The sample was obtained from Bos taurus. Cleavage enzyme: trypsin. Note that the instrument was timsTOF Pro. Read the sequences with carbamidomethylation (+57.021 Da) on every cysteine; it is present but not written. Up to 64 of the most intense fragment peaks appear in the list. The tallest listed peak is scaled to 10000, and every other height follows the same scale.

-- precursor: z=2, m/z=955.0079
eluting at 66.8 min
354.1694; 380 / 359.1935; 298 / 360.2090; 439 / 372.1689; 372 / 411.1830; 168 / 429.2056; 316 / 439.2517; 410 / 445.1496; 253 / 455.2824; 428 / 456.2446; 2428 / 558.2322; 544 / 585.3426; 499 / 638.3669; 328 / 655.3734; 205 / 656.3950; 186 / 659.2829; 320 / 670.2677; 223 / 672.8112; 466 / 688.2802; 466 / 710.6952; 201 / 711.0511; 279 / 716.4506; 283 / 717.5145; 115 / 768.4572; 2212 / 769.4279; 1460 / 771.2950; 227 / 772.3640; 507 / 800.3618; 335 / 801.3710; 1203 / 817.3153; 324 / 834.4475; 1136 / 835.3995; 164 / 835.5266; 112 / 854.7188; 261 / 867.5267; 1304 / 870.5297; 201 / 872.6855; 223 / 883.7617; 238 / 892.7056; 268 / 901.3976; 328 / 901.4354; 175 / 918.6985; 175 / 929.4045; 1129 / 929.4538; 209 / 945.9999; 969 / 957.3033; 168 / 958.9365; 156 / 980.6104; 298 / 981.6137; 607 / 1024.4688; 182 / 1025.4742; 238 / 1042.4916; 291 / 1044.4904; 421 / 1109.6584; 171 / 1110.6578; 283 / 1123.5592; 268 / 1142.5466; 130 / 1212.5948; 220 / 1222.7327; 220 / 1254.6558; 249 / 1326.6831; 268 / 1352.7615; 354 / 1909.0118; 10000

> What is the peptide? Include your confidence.
EIEGEEIEIVLAKPPDK [very strong, 99%]

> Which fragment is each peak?
354.1694 (b3-H2O), 359.1935 (y3), 411.1830 (b4-H2O), 455.2824 (int(IEIV)), 456.2446 (y4), 558.2322 (b5), 655.3734 (y6), 768.4572 (y7), 769.4279 (y14++), 772.3640 (a7), 800.3618 (b7), 867.5267 (y8), 929.4045 (b8), 945.9999 (prec-H2O++), 980.6104 (y9), 1024.4688 (b9-H2O), 1042.4916 (b9), 1109.6584 (y10), 1123.5592 (b10-H2O), 1222.7327 (y11), 1254.6558 (b11), 1909.0118 (prec)

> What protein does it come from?
Heteroous nuclear ribonucleoprotein R (HNRNPR, A0A3Q1NB36), residues 411 to 427.

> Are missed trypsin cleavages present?
It has none.

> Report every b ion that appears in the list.
b5, b7, b8, b9 and b11.

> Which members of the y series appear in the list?
y3, y4, y6, y7, y8, y9, y10, y11 and y14.